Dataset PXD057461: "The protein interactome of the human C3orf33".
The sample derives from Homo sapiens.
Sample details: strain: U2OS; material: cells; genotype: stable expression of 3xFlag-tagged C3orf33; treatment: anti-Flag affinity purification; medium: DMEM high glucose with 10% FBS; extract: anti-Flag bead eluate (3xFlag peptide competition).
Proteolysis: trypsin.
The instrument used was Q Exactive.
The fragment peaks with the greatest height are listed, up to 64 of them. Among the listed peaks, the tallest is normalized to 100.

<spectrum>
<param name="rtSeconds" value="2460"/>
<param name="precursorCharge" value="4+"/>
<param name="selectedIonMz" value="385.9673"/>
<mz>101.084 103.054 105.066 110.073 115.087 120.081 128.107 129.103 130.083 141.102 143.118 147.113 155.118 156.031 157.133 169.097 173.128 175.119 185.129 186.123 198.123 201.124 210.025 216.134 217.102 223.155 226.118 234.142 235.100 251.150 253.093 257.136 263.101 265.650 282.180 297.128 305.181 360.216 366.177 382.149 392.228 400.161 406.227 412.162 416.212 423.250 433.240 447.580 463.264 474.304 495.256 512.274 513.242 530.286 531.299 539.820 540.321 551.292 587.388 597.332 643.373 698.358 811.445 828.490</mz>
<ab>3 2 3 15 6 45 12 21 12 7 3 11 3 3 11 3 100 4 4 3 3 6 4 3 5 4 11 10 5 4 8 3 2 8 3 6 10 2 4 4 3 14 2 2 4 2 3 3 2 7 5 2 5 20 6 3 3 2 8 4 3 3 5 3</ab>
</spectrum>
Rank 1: SIFDH[Carbamidomethyl]IKLPQASK
Probability correct: 0.45
Lower-ranked matches: SIFDHIK[Carbamidomethyl]LPQASK 0.45
Protein match: Bcl-2-associated transcription factor 1 (BCLAF1, Q9NYF8)
Protein positions: 587-599
Species: Homo sapiens
Observed mass: 1539.840 Da
Ions assigned for the leading candidate: 173.128 [a2+], 120.081 [imm F], 129.103 [y1-H2O+], 530.286 [y5+], 110.073 [imm H], 226.118 [internal-PQ], 147.113 [y1+], 234.142 [y2+], 305.181 [y3+], 265.650 [y5++], 531.299 [y9-NH3++], 201.124 [b2+], 416.212 [y4-NH3+], 597.332 [y10++], 540.321 [y9++ 13C], 216.134 [y2-H2O+], 198.123 [internal-PQ-CO], 447.580 [y11+++], 257.136 [y5-NH3++], 539.820 [y9++], 433.240 [y4+], 643.373 [y6+], 551.292 [internal-DH[Carbamidomethyl]IK], 360.216 [y9+++], 263.101 [internal-FD], 512.274 [y5-H2O+]